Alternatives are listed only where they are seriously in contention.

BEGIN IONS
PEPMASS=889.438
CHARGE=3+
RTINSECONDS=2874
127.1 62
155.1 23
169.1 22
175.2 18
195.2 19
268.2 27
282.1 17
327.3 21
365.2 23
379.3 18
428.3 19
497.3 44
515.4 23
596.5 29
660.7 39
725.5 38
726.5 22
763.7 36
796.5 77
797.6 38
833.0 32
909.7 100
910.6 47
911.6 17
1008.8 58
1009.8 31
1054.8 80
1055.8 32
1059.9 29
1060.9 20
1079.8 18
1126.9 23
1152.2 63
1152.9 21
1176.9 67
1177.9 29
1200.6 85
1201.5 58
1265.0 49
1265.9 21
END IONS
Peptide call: IGPPPSPSAADKEENPAVLAENC(cam)FR [probable, 90%]
Calculated mass: 2665.2806 Da | Matched intensity: 51% | Protein's organism: Sus scrofa
Assigned peaks:
m/z 175.2: y1 +R
m/z 596.5: y4 +NC(cam)F
m/z 725.5: y5 +E
m/z 796.5: y6 +A
m/z 909.7: y7 +L
m/z 1008.8: y8 +V
m/z 1079.8: y9 +A
m/z 1176.9: y10 +P
m/z 1059.9: y19 2+
m/z 1200.6: y22 2+ +PPS
m/z 833.0: y23 3+ +P
m/z 268.2: b3 +IGP
m/z 365.2: b4 +P
m/z 726.5: y5 isotope
m/z 797.6: y6 isotope
m/z 910.6: y7 isotope
m/z 1009.8: y8 isotope
m/z 1177.9: y10 isotope

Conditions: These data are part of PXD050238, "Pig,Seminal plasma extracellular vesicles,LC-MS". The material is from Sus scrofa domesticus. Proteolytic enzyme: trypsin. The measurements used Orbitrap Fusion as the mass spectrometer and HCD for fragmentation. The fragment scans are low resolution (about ±0.5 m/z).